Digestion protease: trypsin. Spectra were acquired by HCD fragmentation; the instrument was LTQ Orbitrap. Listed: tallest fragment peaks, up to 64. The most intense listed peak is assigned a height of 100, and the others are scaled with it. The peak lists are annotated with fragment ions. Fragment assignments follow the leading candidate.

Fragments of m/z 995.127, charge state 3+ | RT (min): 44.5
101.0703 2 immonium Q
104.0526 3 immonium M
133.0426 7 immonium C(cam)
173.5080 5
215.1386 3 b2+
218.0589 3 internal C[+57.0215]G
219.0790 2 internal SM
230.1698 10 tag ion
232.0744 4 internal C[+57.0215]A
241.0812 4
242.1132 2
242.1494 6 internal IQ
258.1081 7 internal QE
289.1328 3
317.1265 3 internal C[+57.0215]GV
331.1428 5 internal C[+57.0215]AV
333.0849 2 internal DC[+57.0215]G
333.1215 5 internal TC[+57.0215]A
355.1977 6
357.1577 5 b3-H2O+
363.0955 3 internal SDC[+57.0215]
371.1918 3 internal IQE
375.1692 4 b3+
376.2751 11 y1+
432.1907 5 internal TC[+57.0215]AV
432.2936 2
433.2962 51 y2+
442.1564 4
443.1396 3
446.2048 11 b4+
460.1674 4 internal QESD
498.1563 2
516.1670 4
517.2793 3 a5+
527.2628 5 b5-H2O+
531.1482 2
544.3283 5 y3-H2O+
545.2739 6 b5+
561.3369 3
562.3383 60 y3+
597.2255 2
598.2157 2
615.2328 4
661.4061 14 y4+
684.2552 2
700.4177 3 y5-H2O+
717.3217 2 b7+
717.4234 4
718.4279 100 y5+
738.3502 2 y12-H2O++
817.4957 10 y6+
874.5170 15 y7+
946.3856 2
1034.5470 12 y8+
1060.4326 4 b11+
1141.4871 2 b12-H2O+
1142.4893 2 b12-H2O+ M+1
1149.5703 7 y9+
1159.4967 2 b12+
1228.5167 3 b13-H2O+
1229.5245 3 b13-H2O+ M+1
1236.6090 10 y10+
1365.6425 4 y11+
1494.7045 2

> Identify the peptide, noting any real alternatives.
  LTC[+57.0215]AVGDGGNDVSMIQESDC[+57.0215]GVGVEGK[+229.1629] (99%)